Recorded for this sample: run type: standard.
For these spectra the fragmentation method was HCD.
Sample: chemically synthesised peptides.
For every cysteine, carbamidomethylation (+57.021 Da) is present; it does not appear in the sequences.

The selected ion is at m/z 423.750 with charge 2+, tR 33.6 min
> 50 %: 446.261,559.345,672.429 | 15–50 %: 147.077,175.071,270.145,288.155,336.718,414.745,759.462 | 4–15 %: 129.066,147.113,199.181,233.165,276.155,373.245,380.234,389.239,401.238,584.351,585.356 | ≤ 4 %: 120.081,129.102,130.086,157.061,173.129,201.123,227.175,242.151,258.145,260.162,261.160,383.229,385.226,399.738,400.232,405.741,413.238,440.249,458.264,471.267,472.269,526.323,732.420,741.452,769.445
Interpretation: SSLLGLEK, near certain
Modified residues: none | Matched intensity: 92% | Backbone bonds with an ion: 7 of 7 | Residues whose order the peaks leave open: none
Peak labels:
147.113: y1
276.155: y2
389.239: y3
446.261: y4
559.345: y5
672.429: y6
336.718: y6 2+
759.462: y7
380.234: y7 2+
175.071: b2
288.155: b3
401.238: b4
458.264: b5
129.102: y1-H2O
130.086: y1-NH3
258.145: y2-H2O
741.452: y7-H2O
157.061: b2-H2O
270.145: b3-H2O
383.229: b4-H2O
440.249: b5-H2O
147.077: a2
260.162: a3
373.245: a4
414.745: precursor-H2O 2+
173.129: internal SL-CO
199.181: internal LL-CO
201.123: internal SL
227.175: internal LL
413.238: internal LGLE